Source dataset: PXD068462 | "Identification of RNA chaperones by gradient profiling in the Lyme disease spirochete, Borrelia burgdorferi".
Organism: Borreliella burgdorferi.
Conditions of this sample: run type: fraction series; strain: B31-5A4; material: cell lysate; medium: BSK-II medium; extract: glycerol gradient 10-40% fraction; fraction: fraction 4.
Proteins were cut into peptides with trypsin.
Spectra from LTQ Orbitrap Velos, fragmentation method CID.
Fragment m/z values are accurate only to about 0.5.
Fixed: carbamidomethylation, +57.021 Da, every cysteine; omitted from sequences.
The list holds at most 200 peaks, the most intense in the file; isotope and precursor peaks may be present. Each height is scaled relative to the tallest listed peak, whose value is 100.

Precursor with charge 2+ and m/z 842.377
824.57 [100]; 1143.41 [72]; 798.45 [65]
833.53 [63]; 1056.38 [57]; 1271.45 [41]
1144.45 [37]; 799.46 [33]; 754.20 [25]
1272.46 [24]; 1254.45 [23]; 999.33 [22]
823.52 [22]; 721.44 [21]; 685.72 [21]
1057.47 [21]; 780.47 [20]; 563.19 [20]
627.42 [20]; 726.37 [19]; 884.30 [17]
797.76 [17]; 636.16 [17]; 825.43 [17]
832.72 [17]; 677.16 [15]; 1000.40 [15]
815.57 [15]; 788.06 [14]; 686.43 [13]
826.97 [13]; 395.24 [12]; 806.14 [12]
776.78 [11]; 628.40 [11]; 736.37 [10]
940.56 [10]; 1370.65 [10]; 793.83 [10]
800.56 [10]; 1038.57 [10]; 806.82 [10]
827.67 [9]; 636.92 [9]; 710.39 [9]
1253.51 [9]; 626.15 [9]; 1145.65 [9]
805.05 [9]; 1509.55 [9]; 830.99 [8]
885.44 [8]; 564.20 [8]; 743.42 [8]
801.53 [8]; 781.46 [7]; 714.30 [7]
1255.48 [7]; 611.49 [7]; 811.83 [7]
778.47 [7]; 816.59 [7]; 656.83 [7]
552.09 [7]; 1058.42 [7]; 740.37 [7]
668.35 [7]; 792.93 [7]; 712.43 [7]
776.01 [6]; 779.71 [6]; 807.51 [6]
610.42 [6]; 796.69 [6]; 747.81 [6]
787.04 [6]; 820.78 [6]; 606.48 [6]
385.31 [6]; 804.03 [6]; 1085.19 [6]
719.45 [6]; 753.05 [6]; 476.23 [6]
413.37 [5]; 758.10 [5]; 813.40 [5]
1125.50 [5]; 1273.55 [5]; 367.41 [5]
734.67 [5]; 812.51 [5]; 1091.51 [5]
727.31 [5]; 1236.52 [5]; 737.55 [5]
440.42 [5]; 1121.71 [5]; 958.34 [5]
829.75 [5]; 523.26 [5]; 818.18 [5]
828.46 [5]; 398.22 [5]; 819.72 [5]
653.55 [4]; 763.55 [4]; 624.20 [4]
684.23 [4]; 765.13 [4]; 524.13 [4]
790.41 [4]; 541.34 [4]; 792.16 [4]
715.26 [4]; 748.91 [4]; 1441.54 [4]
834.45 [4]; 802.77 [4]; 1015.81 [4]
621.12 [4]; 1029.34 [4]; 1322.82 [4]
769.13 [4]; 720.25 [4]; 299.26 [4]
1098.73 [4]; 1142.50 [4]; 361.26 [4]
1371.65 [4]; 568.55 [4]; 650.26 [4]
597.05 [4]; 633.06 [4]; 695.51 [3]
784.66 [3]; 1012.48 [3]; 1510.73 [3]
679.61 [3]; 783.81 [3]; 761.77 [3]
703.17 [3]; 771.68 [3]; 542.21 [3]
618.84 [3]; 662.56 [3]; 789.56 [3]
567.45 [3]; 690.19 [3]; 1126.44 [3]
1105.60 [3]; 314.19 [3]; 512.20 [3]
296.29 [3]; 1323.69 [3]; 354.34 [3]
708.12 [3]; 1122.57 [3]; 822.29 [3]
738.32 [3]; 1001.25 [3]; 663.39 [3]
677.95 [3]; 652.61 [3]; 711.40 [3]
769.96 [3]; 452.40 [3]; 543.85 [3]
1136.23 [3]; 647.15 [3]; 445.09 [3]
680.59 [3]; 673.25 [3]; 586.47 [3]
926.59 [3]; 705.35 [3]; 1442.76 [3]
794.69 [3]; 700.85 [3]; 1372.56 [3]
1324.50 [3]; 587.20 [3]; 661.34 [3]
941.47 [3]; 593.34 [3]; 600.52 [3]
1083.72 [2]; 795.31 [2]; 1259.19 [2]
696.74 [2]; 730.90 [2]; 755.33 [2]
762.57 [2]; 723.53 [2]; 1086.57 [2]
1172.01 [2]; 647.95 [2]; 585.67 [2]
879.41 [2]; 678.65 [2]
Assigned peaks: y4 476.23; y5 563.19; y6 726.37; y8 884.30; y9 999.33; y10 1056.38; y11 1143.41; y12 1271.45; y12++ 636.16; y13 1370.65; y13++ 685.72; y14 1441.54; y14++ 721.44; b3 314.19; b5 541.34; b10 958.34; b15 1509.55; y12-NH3 1254.45; b4-H2O 395.24; b5-H2O 523.26; b7-NH3 668.35; prec-H2O++ 833.53; y5 13C 564.20; y6 13C 727.31; y8 13C 885.44; y9 13C 1000.40; y10 13C 1057.47; y11 13C 1144.45; y12-NH3 13C 1255.48; y12 13C 1272.46; y13 13C 1371.65; b15 13C 1510.73
Best hit: ELAVQSGN(deam)GTYSDADR (prob. 95%)
PTMs: deamidation on N8 | Elemental formula: C68H106N20O30 | Calculated mass: 1682.7384 Da | Matched intensity: 34% | Backbone bonds with an ion: 11 of 15 | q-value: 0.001 | Protein match: Flagellar filament 41 kDa core protein (fla, P11089) | Position in protein: 92-107 | Organism: Borreliella burgdorferi | Neutral mass: 1682.739 Da | Residues the ladder does not order: E1-L2, G9-T10, D13-D15